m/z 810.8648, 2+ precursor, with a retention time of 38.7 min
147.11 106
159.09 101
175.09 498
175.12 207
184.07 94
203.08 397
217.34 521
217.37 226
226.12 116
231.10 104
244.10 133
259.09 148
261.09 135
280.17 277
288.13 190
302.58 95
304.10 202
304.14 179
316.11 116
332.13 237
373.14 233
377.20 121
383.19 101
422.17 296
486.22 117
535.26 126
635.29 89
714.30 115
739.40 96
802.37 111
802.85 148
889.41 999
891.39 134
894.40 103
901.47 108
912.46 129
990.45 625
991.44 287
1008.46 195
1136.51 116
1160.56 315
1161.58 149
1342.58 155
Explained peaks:
  889.41 y7
  990.45 y8
  175.09 a2
  203.08 b2
  1160.56 y10
  422.17 y3
  332.13 b3
  1342.58 b12-NH3
  259.09 internal EE
  261.09 internal ME
  535.26 y4
  226.12 internal PQ
  316.11 internal EEG
  714.30 b7-H2O
  147.11 y1
  231.10 internal EE-CO
Proposed sequence: AMEEGLTPQEIC(+57.02)DK [99%]
Molecular formula: C66H109N17O26S2 | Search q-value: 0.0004 | Protein match: Methionine--tRNA ligase, cytoplasmic (MARS1, Q2T9L8) | Taxon: Bos taurus | Order not fixed by the main ion series: A1-M2, G5-L6, P8-E10, C12-D13

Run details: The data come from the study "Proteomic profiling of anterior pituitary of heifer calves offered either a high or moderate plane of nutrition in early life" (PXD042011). Species sampled: Bos taurus. Experimental condition: material: anterior pituitary; time: 21 weeks of age. Protease: trypsin. Fragmentation: HCD; instrument: Q Exactive HF.